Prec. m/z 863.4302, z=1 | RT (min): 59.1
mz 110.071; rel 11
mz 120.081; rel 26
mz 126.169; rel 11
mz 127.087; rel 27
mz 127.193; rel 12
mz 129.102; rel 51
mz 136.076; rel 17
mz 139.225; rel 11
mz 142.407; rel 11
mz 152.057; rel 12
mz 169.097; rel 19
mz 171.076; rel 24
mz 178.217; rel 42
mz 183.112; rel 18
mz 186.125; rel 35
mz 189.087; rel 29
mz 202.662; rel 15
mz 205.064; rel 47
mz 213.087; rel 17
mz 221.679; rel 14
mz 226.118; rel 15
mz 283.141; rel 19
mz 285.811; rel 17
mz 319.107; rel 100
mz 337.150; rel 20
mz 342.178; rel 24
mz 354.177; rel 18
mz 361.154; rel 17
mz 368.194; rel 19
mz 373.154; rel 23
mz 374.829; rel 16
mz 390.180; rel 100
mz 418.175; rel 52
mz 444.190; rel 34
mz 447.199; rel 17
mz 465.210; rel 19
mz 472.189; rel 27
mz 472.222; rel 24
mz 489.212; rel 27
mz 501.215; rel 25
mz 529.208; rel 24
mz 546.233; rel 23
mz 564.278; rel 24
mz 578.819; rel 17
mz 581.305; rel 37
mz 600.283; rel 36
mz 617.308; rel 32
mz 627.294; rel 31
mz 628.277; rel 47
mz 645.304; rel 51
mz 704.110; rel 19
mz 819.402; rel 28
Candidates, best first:
  GM(+15.99)NVAGVSL (99%)
Mods: oxidation on M2
Molecular formula: C35H62N10O13S
Precursor error: +1.2 ppm
Matched intensity: 46%
Cleavages seen: 6 of 8
Species: Homo sapiens
Order not fixed by the main ion series: G1-M2, S8-L9
Peaks accounted for:
205.064,b2 +GM(+15.99)
319.107,b3 +N
418.175,b4 +V
489.212,b5 +A
546.233,b6 +G
645.304,b7 +V
354.177,b4-CH4SO
472.189,b5-NH3
529.208,b6-NH3
581.305,b7-CH4SO
627.294,b7-H2O
628.277,b7-NH3
390.180,a4
617.308,a7
342.178,internal NVAG
361.154,internal M(+15.99)NV

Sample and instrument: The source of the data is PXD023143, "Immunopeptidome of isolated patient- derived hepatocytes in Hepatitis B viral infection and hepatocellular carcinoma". Sample origin: Homo sapiens. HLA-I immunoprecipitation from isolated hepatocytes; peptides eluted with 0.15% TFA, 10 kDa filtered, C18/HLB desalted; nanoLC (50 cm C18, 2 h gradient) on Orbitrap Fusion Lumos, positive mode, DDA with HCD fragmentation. Experimental condition: extract: HLA-I bound peptides (immunoprecipitation). Note that the peptides were measured with no protease digestion. The mass spectrometer used was Orbitrap Fusion Lumos, with HCD as the fragmentation method.